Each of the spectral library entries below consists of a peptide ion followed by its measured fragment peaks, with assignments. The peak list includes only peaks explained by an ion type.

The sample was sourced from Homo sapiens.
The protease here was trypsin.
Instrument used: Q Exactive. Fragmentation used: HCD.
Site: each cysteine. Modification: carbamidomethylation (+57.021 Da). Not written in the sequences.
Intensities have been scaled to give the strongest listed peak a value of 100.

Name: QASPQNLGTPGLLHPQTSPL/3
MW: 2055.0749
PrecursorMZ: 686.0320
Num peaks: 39
155.082 6 internal-PG
157.098 3 internal-SP-CO
159.077 3 internal-AS
172.108 5 a(2)
183.077 4 b(2)-NH3
185.092 4 internal-SP
198.124 3 internal-PQ-CO
200.103 8 b(2)
226.119 20 internal-PQ
228.134 3 internal-NL
229.155 100 y(2)
268.165 4 internal-PGL
269.125 4 b(3)-H2O
270.108 4 b(3)-NH3
287.135 5 b(3)
316.187 5 y(3)
327.167 3 internal-PQT
340.162 14 internal-PQN
384.189 3 b(4)
414.197 7 internal-PQTS
427.193 4 internal-SPQN
453.248 4 internal-PQNL
494.234 4 b(5)-H2O
512.244 5 b(5)
518.309 19 internal-PGLLH
608.279 6 b(6)-H2O
609.265 8 b(6)-NH3
626.289 10 b(6)
642.345 11 y(6)
721.366 3 b(7)-H2O
722.349 9 b(7)-NH3
778.384 3 b(8)-H2O
879.436 3 b(9)-H2O
880.426 3 b(9)-NH3
892.493 3 y(8)
897.453 3 b(9)
1062.597 4 y(10)
1159.649 18 y(11)
1317.718 3 y(13)
ID confidence: 99%

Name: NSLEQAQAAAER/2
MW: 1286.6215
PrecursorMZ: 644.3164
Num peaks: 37
101.071 14 Q immonium
102.055 5 E immonium
173.129 19 internal-SL-CO
174.087 39 a(2)
175.119 40 y(1)
184.072 14 b(2)-H2O
200.102 7 internal-QA
201.123 14 internal-SL
202.082 70 b(2)
215.139 11 internal-LE-CO
240.097 14 internal-EQ-H2O
243.133 18 internal-LE
258.109 8 internal-EQ
287.171 10 a(3)
297.155 35 b(3)-H2O
304.161 12 y(2)
315.166 61 b(3)
328.159 4 internal-QAQ
330.167 5 internal-SLE
371.192 8 internal-LEQ
375.198 28 y(3)
413.712 10 y(8)-H2O++
426.197 7 b(4)-H2O
427.183 6 b(4)-NH3
444.208 15 b(4)
446.235 32 y(4)
517.273 52 y(5)
627.317 5 y(6)-H2O
628.309 9 y(6)-NH3
699.343 4 y(7)-NH3
716.368 97 y(7)
826.417 8 y(8)-H2O
827.403 20 y(8)-NH3
844.427 94 y(8)
955.456 14 y(9)-H2O
973.469 100 y(9)
1086.552 22 y(10)
ID confidence: 99%